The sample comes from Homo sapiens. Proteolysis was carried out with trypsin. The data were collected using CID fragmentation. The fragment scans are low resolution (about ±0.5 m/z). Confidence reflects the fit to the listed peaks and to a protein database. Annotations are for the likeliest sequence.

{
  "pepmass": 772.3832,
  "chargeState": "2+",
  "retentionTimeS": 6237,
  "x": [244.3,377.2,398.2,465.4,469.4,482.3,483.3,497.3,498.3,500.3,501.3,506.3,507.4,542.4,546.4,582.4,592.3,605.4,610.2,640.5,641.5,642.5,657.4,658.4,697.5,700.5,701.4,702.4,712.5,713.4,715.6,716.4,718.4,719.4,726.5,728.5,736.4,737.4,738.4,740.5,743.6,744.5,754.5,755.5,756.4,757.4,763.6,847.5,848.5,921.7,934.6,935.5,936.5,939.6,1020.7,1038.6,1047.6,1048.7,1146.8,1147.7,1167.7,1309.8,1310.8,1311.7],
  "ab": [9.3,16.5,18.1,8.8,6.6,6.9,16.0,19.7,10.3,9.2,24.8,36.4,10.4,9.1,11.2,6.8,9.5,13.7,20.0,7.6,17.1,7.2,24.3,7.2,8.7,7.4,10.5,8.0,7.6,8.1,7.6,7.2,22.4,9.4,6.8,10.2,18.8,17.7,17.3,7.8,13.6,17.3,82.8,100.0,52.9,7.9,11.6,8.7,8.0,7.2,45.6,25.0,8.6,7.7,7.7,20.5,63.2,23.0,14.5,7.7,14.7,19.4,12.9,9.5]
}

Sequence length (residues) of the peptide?
Its length is 13 residues.

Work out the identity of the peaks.
| m/z | ion |
|---|---|
| 377.2 | y(3) |
| 506.3 | y(4) |
| 605.4 | y(5) |
| 718.4 | y(6) |
| 847.5 | y(7) |
| 934.6 | y(8) |
| 1047.6 | y(9) |
| 1146.8 | y(10) |
| 1309.8 | y(11) |
| 398.2 | b(3) |
| 497.3 | b(4) |
| 610.2 | b(5) |
| 697.5 | b(6) |
| 939.6 | b(8) |
| 1038.6 | b(9) |
| 1167.7 | b(10) |
| 700.5 | y(6)-18 |
| 701.4 | y(6)-17 |
| 592.3 | b(5)-18 |
| 921.7 | b(8)-18 |
| 1020.7 | b(9)-18 |
| 469.4 | a(4) |
| 582.4 | a(5) |
| 763.6 | prec-18^2+ |
| 507.4 | y(4) isotope |
| 719.4 | y(6) isotope |
| 935.5 | y(8) isotope |
| 1048.7 | y(9) isotope |
| 1147.7 | y(10) isotope |
| 1310.8 | y(11) isotope |

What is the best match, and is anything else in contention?
SM[+15.9949]YVLSELVETEK (confident, 99%)

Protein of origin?
Rho guanine nucleotide exchange factor 25 (ARHGEF25, Q86VW2), residues 161 to 173.

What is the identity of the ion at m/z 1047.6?
The ion at m/z 1047.6 is y(9), corresponding to the last 9 residues (LSELVETEK), charge 1+.